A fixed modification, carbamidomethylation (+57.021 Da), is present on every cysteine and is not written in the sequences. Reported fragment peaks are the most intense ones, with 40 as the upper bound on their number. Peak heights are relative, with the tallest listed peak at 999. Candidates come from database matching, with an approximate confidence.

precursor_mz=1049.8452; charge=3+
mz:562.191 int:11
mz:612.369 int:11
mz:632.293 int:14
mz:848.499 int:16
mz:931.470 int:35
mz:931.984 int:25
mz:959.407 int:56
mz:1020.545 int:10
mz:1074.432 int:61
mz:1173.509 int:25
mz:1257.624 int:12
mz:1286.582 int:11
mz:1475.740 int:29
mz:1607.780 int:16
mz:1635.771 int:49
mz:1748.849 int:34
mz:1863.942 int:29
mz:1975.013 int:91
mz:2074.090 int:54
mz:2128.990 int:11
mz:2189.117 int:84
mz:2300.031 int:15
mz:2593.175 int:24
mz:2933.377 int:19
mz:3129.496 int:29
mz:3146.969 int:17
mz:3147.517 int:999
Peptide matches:
  LTGAIVGHVGDGNFHCILLVDPDDAEEQR, probability 0.90
Modified residues: only the fixed ones; Calculated mass: 3146.5091 Da; Error: +1.5 ppm; Explained intensity: 92%; From protein: Probable D-lactate dehydrogenase, mitochondrial (Ldhd, Q7TNG8); Taxon: Mus musculus; Observed mass: 3146.514 Da; Order not shown by the fragments: L1-T2, G3-V6, H8-V9, G10-D11, G12-H15, P22-D24, A25-R29
Assigned peaks:
| m/z | ion |
|---|---|
| 632.29 | y5 |
| 959.41 | y8 +PDD |
| 1074.43 | y9 +D |
| 1173.51 | y10 +V |
| 1286.58 | y11 +L |
| 2300.03 | y20 |
| 2593.18 | y23 +GHV |
| 2933.38 | y27 |
| 612.37 | b7 |
| 848.50 | b9 +HV |
| 1020.55 | b11 +GD |
| 1475.74 | b15 |
| 1635.77 | b16 +C |
| 1748.85 | b17 +I |
| 931.47 | b18++ +L |
| 1975.01 | b19 +L |
| 2074.09 | b20 +V |
| 2189.12 | b21 +D |
| 1607.78 | a16 |
| 3147.52 | parent |

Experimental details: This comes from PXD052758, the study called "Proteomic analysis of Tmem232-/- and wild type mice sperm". Organism of origin: Mus musculus. Experimental condition: material: sperm from caudal epididymis; time: 8 weeks old; multiplexed genotypes: Tmem232 knockout and wild type. Protein cleavage by trypsin. Run on timsTOF Pro. The peak lists were processed by MaxQuant, which moves fragments of known charge to their 1+ m/z.